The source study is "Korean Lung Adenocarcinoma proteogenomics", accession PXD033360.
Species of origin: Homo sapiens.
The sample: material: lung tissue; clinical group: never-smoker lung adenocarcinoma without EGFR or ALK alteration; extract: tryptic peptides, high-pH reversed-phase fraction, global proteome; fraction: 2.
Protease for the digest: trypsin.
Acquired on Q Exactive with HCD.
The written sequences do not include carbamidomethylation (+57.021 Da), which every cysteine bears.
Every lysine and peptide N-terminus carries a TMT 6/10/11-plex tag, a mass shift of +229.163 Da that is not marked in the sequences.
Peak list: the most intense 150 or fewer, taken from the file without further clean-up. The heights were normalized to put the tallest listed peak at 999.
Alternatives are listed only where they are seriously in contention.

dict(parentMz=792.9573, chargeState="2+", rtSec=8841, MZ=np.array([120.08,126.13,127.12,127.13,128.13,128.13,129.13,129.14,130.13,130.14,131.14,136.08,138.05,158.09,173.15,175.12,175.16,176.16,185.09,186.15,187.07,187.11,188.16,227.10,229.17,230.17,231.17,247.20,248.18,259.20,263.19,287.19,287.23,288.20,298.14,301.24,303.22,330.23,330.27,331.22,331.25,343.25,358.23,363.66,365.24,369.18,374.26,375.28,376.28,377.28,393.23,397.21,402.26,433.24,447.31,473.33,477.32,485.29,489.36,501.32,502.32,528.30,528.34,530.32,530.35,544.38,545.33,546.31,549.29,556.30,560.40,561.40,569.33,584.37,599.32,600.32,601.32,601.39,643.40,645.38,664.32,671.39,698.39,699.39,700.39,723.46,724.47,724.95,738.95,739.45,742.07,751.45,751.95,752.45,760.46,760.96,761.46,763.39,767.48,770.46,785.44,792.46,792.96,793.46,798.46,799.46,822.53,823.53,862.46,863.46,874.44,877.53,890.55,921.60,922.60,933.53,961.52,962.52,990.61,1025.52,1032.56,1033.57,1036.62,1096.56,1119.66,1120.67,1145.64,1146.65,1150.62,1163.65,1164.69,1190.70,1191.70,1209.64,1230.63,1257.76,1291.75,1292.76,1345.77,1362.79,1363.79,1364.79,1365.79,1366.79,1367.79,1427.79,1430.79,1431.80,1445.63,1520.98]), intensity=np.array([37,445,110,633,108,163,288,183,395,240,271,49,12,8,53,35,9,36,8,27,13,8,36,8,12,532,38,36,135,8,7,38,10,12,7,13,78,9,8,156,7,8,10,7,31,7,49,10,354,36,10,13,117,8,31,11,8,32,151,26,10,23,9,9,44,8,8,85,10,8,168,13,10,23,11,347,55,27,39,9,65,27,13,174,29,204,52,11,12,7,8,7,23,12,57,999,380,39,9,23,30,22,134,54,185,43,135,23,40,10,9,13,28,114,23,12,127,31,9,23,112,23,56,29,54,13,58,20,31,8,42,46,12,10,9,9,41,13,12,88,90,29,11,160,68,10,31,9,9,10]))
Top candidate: TAM(ox)DVVYALK
Match probability: 99%
Mods: oxidation on M3 | Mass error: +0.1 ppm | Explained intensity: 80% | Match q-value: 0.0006 | Protein: Histone H4 (H4C1, P62805) | Observed mass: 1583.900 Da | Order not shown by the fragments: none
Matched peaks: {"126.13": "reporter ion", "127.12": "reporter ion", "127.13": "reporter ion", "128.13": "reporter ion", "128.13": "reporter ion", "129.13": "reporter ion", "129.14": "reporter ion", "130.13": "reporter ion", "130.14": "reporter ion", "131.14": "reporter ion", "136.08": "immonium Y", "230.17": "intact tag", "231.17": "intact tag 13C", "303.22": "a1", "331.22": "b1", "374.26": "a2", "376.28": "y1", "377.28": "y1 13C", "402.26": "b2", "433.24": "int VVYA", "485.29": "b3-CH4SO", "489.36": "y2", "549.29": "b3", "560.40": "y3", "561.40": "y3 13C", "600.32": "b4-CH4SO", "601.32": "b4-CH4SO 13C", "664.32": "b4", "699.39": "b5-CH4SO", "700.39": "b5-CH4SO 13C", "723.46": "y4", "724.47": "y4 13C", "760.96": "prec-CH4SO^2", "761.46": "prec-CH4SO^2 13C", "763.39": "b5", "792.96": "prec^2", "793.46": "prec^2 13C", "798.46": "b6-CH4SO", "799.46": "b6-CH4SO 13C", "822.53": "y5", "823.53": "y5 13C", "862.46": "b6", "863.46": "b6 13C", "921.60": "y6", "922.60": "y6 13C", "961.52": "b7-CH4SO", "962.52": "b7-CH4SO 13C", "1025.52": "b7", "1032.56": "b8-CH4SO", "1033.57": "b8-CH4SO 13C", "1036.62": "y7", "1096.56": "b8", "1119.66": "y8-CH4SO", "1120.67": "y8-CH4SO 13C", "1145.64": "b9-CH4SO", "1146.65": "b9-CH4SO 13C", "1190.70": "y9-CH4SO", "1191.70": "y9-CH4SO 13C", "1209.64": "b9"}